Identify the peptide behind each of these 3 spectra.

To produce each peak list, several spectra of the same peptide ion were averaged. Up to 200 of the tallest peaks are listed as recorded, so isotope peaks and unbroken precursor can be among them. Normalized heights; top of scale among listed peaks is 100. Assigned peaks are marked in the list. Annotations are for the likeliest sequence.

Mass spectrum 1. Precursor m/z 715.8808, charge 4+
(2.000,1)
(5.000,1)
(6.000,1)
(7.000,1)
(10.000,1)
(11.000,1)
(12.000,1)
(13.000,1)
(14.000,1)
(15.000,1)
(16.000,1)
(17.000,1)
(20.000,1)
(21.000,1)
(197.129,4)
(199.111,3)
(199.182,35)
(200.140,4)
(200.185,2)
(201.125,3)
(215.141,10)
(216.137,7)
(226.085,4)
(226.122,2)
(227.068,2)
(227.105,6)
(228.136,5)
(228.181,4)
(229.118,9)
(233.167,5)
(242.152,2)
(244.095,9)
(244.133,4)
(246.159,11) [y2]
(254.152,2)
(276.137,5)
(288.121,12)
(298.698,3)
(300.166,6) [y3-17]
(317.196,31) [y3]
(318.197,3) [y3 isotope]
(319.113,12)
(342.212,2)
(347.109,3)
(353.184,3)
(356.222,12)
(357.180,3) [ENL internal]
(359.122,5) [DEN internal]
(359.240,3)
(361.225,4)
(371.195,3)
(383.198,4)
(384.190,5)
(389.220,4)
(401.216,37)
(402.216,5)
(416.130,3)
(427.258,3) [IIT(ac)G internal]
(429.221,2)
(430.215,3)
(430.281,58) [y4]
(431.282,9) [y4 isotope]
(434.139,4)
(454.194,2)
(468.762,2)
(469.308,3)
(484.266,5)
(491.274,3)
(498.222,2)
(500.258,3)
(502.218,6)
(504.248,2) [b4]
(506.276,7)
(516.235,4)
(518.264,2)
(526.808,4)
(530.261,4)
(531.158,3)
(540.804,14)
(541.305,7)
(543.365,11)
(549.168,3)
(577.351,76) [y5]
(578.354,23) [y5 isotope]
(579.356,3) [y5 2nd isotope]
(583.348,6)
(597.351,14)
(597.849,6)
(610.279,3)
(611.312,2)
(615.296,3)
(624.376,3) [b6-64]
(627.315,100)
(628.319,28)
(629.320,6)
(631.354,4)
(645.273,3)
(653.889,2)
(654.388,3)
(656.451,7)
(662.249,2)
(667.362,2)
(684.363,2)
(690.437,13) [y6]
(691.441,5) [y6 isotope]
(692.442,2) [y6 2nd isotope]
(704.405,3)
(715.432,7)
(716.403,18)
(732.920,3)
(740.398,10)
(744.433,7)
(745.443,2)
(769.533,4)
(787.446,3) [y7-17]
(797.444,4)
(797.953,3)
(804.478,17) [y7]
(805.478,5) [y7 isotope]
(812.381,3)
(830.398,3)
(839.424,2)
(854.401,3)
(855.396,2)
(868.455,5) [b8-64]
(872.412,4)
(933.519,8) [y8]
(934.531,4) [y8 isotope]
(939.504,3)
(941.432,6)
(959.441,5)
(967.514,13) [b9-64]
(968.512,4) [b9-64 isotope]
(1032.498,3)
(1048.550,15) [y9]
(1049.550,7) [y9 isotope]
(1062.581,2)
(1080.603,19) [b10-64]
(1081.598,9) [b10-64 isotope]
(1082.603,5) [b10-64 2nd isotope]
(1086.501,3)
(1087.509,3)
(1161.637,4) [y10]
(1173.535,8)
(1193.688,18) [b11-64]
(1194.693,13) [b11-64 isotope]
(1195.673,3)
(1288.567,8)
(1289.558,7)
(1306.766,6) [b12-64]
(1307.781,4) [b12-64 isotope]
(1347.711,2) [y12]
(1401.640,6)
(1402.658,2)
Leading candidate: LKDM(ox)ALEDVLIIT(ac)GELDENLFLAAR [0.90]
Protein: Large ribosomal subunit protein uL4 (rplD, P60723)
Residues: 138-162
Species: Escherichia coli

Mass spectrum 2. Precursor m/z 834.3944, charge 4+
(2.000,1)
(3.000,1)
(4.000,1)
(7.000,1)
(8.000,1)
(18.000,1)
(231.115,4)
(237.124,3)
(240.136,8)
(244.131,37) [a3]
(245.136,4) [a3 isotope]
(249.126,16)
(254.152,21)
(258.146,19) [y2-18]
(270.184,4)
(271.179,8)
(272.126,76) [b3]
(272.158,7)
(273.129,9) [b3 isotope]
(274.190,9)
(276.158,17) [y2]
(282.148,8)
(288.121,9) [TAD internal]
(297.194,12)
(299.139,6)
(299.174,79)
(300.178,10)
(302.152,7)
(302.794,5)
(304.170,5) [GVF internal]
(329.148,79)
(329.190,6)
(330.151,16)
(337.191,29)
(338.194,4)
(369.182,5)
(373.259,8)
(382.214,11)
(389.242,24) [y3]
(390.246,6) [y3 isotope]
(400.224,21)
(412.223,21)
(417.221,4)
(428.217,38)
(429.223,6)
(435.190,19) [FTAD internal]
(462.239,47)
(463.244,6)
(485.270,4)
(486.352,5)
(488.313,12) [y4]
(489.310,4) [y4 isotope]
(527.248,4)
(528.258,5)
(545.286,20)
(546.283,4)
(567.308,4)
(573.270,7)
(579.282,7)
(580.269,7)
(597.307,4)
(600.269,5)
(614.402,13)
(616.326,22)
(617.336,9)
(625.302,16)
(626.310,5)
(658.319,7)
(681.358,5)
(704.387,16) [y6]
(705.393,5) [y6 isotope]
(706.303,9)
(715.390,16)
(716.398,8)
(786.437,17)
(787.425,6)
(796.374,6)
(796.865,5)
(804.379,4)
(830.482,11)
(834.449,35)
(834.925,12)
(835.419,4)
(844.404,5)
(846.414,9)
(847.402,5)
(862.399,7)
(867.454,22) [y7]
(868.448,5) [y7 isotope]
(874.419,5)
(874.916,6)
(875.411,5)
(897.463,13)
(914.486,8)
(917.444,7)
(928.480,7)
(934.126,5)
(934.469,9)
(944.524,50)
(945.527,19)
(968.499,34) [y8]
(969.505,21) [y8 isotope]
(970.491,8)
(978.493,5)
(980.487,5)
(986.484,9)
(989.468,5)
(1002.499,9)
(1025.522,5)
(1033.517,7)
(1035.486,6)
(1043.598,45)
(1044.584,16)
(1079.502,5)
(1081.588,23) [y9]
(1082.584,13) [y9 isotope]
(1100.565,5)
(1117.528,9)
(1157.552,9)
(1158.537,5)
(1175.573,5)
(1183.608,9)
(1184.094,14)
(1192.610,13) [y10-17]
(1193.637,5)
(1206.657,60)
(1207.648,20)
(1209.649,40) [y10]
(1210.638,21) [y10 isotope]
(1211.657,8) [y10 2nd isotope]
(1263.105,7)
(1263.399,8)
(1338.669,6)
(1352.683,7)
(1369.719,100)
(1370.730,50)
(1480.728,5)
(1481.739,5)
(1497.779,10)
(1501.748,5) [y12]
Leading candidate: VDGVFTADPAK(succ)DPTATM(ox)YEQLTYSEVLEK [0.85]
Protein: Uridylate kinase (pyrH, P0A7E9)
Residues: 167-195
Species: Escherichia coli

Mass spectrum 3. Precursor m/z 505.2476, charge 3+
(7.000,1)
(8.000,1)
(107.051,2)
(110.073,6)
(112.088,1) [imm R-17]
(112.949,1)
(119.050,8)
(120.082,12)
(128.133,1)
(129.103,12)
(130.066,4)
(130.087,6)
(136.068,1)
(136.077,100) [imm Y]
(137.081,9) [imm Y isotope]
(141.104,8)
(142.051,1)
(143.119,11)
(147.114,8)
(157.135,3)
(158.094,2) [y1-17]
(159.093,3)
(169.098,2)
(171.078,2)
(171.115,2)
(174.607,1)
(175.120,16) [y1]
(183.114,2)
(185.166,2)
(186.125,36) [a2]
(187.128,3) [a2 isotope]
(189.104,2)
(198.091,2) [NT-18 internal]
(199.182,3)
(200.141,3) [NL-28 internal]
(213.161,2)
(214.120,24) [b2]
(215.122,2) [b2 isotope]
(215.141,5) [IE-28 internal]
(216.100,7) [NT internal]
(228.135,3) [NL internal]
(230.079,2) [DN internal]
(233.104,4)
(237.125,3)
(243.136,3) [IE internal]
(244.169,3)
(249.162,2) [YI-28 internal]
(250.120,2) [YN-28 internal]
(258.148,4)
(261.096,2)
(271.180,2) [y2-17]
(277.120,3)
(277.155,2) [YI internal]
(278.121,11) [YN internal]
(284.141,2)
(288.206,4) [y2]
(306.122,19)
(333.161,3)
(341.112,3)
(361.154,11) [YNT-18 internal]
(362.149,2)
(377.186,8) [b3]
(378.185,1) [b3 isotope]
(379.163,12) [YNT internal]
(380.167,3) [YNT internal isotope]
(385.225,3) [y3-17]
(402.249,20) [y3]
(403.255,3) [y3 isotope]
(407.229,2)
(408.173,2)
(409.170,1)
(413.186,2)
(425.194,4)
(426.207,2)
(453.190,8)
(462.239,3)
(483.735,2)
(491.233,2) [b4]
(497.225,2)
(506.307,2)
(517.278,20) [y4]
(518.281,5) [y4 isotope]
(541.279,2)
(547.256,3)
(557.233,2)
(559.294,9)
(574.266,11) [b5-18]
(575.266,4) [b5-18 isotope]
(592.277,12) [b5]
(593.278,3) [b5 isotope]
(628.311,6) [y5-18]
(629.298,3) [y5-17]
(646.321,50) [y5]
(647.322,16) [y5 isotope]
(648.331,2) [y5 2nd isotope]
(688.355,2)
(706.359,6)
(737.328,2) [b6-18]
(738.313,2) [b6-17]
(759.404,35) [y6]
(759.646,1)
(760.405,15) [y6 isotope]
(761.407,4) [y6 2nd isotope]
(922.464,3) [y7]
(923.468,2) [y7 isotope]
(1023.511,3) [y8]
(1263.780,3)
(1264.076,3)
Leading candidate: (cam)-GVYNTYIEDNLR [0.99]

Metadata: The sample originates from Escherichia coli. The data were collected using HCD fragmentation.